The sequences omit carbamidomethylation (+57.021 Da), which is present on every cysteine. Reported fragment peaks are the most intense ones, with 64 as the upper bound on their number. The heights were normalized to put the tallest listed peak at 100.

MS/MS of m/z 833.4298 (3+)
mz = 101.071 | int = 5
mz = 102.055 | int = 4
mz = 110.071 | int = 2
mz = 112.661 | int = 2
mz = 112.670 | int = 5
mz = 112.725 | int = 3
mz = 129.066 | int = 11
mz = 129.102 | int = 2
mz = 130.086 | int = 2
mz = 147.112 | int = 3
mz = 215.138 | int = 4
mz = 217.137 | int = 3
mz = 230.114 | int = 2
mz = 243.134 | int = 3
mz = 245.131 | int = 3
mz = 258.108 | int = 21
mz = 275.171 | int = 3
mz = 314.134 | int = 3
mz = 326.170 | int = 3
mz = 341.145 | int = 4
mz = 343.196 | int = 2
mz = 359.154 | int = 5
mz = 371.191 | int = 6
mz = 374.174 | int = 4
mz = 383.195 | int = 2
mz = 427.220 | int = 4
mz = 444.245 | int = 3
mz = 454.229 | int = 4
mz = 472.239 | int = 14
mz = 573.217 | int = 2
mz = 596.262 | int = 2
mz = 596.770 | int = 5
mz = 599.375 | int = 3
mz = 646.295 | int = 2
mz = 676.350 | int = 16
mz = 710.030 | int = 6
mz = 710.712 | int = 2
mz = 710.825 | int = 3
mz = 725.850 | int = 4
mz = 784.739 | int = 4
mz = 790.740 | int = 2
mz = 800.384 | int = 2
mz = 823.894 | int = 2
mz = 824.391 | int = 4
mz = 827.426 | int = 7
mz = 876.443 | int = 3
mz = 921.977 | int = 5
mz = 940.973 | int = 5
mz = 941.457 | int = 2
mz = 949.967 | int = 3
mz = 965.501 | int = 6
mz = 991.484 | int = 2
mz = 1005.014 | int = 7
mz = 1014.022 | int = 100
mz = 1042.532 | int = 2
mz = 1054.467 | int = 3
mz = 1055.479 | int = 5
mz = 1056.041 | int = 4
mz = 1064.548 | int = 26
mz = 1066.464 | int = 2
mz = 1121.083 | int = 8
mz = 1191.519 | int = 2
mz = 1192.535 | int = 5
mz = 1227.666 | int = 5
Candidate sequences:
* GAELTPSGSEDKVSEQQRPLLEK | very likely, 90%
Mods: none; Chemical formula: C105H176N30O40; Calculated mass: 2497.2660 Da; Precursor error: +0.6 ppm; Bonds covered: 10 of 22; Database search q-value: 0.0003; Protein's organism: Marchantia polymorpha
Peaks accounted for:
1014.022: y(18)++
1064.548: y(19)++
258.108: b(3)
472.239: b(5)
129.066: b(2)
1121.083: y(20)++
827.426: p-H2O+++
1005.014: y(18)-H2O++
371.191: b(4)
965.501: y(17)++
921.977: y(16)++
1227.666: y(10)
101.071: a(2)
102.055: immonium E
215.138: internal LT
454.229: b(5)-H2O
1056.041: y(19)-NH3++
147.112: y(1)
243.134: internal EL
444.245: a(5)
599.375: y(5)
343.196: a(4)
129.102: y(1)-H2O
800.384: b(9)
230.114: a(3)
573.217: internal PSGSED
790.740: y(21)+++
941.457: b(18)-H2O++
130.086: y(1)-NH3
Likely co-fragmented peptide: LMEVHGDYSEEVGAK/2 at m/z 832.38, with b(2) 245.131, y(3) 275.171, b(3) 374.174, y(10) 1054.467, y(11) 1191.519

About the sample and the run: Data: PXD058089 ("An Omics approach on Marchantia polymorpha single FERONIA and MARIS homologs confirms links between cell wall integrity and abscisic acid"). The analysed material came from Marchantia polymorpha. The sample: run type: fraction series; material: thallus with rhizoids; pooled conditions: Tak-1, Tak-2, Mpfer-1, Mpmri-1; extract: strong cation exchange fractionation; fraction: SCX fraction 7. Protein cleavage by trypsin. Instrument: Q Exactive Plus (fragmentation by HCD).